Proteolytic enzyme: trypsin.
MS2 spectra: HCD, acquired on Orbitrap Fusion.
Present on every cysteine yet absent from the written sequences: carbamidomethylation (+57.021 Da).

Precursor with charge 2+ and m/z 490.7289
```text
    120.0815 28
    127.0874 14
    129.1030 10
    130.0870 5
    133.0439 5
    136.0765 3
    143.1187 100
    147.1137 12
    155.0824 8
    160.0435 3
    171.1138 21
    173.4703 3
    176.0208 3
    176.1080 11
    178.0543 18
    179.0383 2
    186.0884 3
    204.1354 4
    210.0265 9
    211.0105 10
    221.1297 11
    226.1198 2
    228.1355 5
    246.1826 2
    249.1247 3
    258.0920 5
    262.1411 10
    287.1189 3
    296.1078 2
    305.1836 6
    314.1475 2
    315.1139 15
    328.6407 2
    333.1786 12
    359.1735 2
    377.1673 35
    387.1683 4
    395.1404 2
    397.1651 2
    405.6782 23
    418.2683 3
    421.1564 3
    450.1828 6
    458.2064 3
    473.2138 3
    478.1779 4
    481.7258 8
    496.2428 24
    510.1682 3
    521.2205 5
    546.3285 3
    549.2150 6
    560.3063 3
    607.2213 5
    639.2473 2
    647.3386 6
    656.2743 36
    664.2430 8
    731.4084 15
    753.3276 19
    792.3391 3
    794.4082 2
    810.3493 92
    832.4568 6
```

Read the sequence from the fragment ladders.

Neutral precursor mass: 979.443 Da, from m/z 490.7289 at charge 2+.

For the y series, read from the C-terminus and start from water plus a proton (19.018):
y1 147.1137: +128.0959 = K
y2 262.1411: +115.0274 = D
y3 333.1786: +71.0375 = A
y4 496.2428: +163.0642 = Y
y5 656.2743: +160.0315 = C(+57.02)
y6 753.3276: +97.0533 = P
y7 810.3493: +57.0217 = G
Gap from the last y ion to MH+: 170.10 = a gap that fits A + V, or G + L/I (order open)

The b ions, taken from the N-terminus, build up from a proton (1.007):
b2 171.1138: +170.1065 = a gap that fits A + V, or G + L/I (order open)
b3 228.1355: +57.0217 = G

Result: <170.1065>GPCYADK, incomplete where a mass is shown.

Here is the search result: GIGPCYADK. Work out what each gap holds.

170.1065 Da is GI, whose residues add up to 170.106.
The whole peptide comes to 979.443 Da, against 979.443 measured.

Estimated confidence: 0.99
Fragment annotation:
ion	m/z
int. GP-CO	127.0874
y1-H2O+	129.1030
y1-NH3+	130.0870
imm. C(cam)	133.0439
imm. Y	136.0765
a2+	143.1187
y1+	147.1137
int. GP	155.0824
b2+	171.1138
b3+	228.1355
int. PC	258.0920
y2+	262.1411
int. GPC	315.1139
y5++	328.6407
y3+	333.1786
y6++	377.1673
int. CYA	395.1404
y7-NH3++	397.1651
y7++	405.6782
int. PCY	421.1564
int. GPCY	478.1779
prec-H2O++	481.7258
y4+	496.2428
int. CYAD	510.1682
int. PCYAD	607.2213
y5-NH3+	639.2473
y5+	656.2743
y6+	753.3276
y7-H2O+	792.3391
y7+	810.3493